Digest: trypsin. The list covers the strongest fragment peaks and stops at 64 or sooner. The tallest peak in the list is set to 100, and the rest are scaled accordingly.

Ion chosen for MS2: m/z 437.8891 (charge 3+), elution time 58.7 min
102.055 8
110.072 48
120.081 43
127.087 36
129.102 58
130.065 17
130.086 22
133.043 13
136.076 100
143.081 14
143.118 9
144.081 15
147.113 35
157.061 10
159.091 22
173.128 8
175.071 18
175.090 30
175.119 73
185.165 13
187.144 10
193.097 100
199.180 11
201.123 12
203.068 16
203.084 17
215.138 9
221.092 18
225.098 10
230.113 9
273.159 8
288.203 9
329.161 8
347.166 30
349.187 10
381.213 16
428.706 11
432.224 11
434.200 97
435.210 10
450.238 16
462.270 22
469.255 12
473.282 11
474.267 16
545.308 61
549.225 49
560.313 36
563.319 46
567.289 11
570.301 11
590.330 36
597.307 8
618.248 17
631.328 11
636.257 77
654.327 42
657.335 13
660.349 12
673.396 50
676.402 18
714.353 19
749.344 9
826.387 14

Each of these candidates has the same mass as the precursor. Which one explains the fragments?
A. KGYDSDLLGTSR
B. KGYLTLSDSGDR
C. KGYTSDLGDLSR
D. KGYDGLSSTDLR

B: KGYLTLSDSGDR. The counts of b and y ions that match are 3 for A, 10 for B, 3 for C and 3 for D.

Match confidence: 0.99
Peaks accounted for:
imm Y	136.08
y1	175.12
b5-H2O²⁺	273.16
y3-H2O	329.16
y3	347.17
b3	349.19
y4	434.20
b4	462.27
b5-H2O	545.31
y5	549.23
b5	563.32
y6-H2O	618.25
y6	636.26
b6	676.40
y7	749.34